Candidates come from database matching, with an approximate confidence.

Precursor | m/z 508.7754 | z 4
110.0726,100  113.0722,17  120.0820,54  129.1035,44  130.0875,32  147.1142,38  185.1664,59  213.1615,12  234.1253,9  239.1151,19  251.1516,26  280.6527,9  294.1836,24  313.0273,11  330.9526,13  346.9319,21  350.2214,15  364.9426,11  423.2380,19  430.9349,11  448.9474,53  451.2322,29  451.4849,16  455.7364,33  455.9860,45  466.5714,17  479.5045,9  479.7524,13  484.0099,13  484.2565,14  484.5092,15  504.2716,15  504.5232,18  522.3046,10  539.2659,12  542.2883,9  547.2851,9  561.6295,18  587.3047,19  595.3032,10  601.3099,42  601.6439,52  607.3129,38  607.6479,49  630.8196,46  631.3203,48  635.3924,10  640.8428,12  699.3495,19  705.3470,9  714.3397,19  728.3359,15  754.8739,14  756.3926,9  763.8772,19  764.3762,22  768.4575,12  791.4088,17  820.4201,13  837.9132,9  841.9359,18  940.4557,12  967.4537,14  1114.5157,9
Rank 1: VLHTALHSSSSYREAVFK
Conf.: confident, 99%
Mods: none | Calculated mass: 2031.0538 Da | Explained intensity: 64% | Backbone bonds with an ion: 11 of 17 | Source protein: Ubiquitin-like protein 7 (UBL7, Q96S82) | Protein positions: 115-132 | Protein's organism: Homo sapiens
Assignments: 110.0726 -> imm(H) | 185.1664 -> a2 | 120.0820 -> imm(F) | 607.6479 -> y16(3+)+i | 631.3203 -> y11(2+)+i | 630.8196 -> y11(2+) | 455.9860 -> y16(4+)+i | 129.1035 -> y1-H2O | 607.3129 -> y16(3+) | 147.1142 -> y1 | 455.7364 -> y16(4+) | 130.0875 -> y1-NH3 | 251.1516 -> int(LH) | 294.1836 -> y2 | 423.2380 -> int(LHTA) | 587.3047 -> y10(2+) | 699.3495 -> y12(2+) | 239.1151 -> int(HT) | 561.6295 -> y15(3+) | 841.9359 -> y15(2+) | 504.5232 -> parent-NH3(4+) | 466.5714 -> y12(3+) | 791.4088 -> y14(2+) | 504.2716 -> parent-H2O(4+) | 350.2214 -> b3 | 484.5092 -> y17(4+)+2i | 484.2565 -> y17(4+)+i | 820.4201 -> b15(2+) | 484.0099 -> y17(4+) | 213.1615 -> b2 | 635.3924 -> b6 | 522.3046 -> b5 | 547.2851 -> b15(3+)

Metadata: This one is from Homo sapiens. Enzymatic digestion was performed using trypsin. The experiment used HCD for fragmentation.